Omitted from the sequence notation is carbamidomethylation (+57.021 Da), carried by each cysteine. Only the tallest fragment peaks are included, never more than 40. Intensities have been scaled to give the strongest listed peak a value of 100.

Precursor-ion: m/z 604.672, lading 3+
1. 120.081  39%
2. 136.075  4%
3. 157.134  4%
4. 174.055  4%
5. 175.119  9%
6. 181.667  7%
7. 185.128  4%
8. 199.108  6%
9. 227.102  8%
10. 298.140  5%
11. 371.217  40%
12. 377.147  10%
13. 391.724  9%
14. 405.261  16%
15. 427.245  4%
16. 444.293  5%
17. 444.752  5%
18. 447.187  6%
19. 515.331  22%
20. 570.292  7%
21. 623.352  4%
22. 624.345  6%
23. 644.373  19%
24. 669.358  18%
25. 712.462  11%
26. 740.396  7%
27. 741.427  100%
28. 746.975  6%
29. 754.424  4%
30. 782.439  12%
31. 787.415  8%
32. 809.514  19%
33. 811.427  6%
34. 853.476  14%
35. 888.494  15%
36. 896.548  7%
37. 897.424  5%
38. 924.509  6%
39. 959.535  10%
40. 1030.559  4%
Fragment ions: y1 (175.119), y4 (444.293), y5 (515.331), y6 (644.373), y7 (741.427), y7++ (371.217), y8 (888.494), y8++ (444.752), y9 (959.535), y10 (1030.559), b2 (185.128), b6 (570.292), b7 (669.358), b8 (782.439), b9 (853.476), b10 (924.509), a2 (157.134), internal PE-CO (199.108), internal PE (227.102), internal PEA (298.140), Imm-F (120.081)
Proposed peptides:
1. LAGEQAVLAAFPEAAVVR, high, 99%
PTMs: none; Chemical formula: C82H134N22O24; Theoretical neutral mass: 1810.9941 Da; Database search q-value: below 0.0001; Source protein: dTDP-4-dehydrorhamnose reductase (rmlD, P9WH09); Taxon: Mycobacterium tuberculosis; Stretches of unproven order: L1-A2, G3-A6, A15-V17

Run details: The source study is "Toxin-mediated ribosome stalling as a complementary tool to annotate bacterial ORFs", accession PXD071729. Sample species: Mycobacterium tuberculosis H37Rv. The protease used was trypsin. Spectra from Orbitrap Eclipse.